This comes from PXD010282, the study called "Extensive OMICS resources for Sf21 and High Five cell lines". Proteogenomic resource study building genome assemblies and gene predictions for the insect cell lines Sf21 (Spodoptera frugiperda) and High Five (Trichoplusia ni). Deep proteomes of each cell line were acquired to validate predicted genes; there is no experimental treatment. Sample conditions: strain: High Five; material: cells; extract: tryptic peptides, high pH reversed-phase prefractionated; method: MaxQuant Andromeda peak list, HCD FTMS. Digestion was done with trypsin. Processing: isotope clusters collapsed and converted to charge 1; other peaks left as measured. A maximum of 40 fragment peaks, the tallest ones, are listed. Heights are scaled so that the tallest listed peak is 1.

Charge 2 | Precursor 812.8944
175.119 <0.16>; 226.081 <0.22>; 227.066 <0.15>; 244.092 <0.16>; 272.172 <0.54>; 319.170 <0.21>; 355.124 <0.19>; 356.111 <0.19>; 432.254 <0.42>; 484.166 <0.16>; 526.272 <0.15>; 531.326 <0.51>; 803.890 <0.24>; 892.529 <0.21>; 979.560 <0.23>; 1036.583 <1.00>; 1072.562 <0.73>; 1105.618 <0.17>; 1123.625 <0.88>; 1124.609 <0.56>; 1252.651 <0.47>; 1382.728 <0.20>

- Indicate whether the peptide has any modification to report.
  No reportable modification.

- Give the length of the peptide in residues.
  15 residues in total.

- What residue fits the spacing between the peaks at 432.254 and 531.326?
  Difference 99.072, in line with valine (V) (residue mass 99.068).

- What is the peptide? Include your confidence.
  QDEESGSTFIVLSGR - confident, 99%

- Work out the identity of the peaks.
  y10	1036.583
y11	1123.625
y5	531.326
y12	1252.651
y4	432.254
parent-H2O++	803.890
y9	979.560
b2-H2O	226.081
y3	319.170
y8	892.529
b3-NH3	356.111
b3-H2O	355.124
y11-H2O	1105.618
b4-H2O	484.166
y1	175.119
b2	244.092
b2-NH3	227.066

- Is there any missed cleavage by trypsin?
  No.

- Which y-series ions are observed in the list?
  y1, y3, y4, y5, y8, y9, y10, y11 and y12.

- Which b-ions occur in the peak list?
  b2.